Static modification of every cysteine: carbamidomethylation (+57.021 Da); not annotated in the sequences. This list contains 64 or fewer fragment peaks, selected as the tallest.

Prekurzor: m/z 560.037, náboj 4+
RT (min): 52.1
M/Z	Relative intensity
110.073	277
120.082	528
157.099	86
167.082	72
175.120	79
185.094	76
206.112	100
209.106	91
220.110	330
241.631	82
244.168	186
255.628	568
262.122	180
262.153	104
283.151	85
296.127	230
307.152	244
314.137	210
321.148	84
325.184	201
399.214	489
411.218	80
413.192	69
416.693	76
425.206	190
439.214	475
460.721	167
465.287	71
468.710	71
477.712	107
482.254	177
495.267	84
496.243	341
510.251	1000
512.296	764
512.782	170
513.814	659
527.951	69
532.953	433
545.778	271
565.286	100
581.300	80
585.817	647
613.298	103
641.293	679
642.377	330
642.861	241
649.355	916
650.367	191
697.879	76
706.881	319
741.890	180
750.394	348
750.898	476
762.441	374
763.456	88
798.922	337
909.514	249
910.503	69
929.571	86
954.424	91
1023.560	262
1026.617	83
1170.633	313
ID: PGFHAMPSEIFNFLHLHSR
Certainty: very strong, 99%
Formula: C104H149N29O25S | Source protein: Alpha-2,8-sialyltransferase 8E (ST8SIA5, O15466) | Precursor neutral mass: 2236.119 Da
Fragment ions:
510.25: b5
649.36: y5
512.30: y4
641.29: b6
585.82: y9++
255.63: b5++
120.08: imm(F)
399.21: y3
750.90: y12++ isotope
439.21: b4
532.95: y13+++
762.44: y6
750.39: y12++
798.92: y13++
220.11: b4++
706.88: y11++
1170.63: y9
110.07: imm(H)
1023.56: y8
909.51: y7
296.13: PSE-H2O internal
314.14: PSE internal
325.18: y5++
741.89: y12-NH3++
262.12: FN internal
482.25: a5
477.71: b9++
262.15: y2
613.30: a6
954.42: b9
209.11: HA internal
157.10: PS-CO internal
321.15: b6++
495.27: y4-NH3
411.22: a4
175.12: y1
697.88: y11-H2O++
185.09: PS internal
167.08: PS-H2O internal
468.71: b9-H2O++
413.19: b8++

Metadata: The sample derives from Homo sapiens. Enzymatic digestion was performed using trypsin. Fragmentation by HCD.